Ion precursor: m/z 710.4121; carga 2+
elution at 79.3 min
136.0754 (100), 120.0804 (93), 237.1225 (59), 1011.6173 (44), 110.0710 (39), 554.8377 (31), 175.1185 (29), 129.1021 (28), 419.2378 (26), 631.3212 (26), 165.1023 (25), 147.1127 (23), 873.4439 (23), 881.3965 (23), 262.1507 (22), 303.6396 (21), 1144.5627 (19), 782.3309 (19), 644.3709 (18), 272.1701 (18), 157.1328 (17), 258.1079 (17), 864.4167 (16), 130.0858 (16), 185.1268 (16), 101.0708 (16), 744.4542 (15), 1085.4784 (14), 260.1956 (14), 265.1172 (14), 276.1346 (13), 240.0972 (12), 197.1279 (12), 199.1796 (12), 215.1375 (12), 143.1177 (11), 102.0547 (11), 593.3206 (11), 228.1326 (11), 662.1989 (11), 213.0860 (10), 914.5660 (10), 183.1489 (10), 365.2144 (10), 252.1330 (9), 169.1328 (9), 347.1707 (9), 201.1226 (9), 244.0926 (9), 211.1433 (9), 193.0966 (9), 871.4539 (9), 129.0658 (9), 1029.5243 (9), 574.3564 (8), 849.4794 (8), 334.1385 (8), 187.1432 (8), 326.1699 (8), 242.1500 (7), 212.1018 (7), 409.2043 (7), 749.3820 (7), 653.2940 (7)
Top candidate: [Gln->pyro-Glu]-QSLPPGIQVKELK (90%)
Modified residues: cyclisation to pyroglutamate on the N-terminus; Precursor mass error: -2.6 ppm; Protein: Large ribosomal subunit protein eL38 (rpl-38, O17570)
Annotation: 101.0708: imm(Q); 102.0547: imm(E); 129.1021: y1-H2O; 130.0858: y1-NH3; 147.1127: y1; 260.1956: y2; 409.2043: b4; 554.8377: y10++; 744.4542: y6; 914.5660: y8; 1011.6173: y9

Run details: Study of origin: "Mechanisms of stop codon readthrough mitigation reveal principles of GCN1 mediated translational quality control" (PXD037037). The study covers Caenorhabditis elegans and Homo sapiens. The proteins were cleaved with trypsin. Acquired on Q Exactive HF with HCD.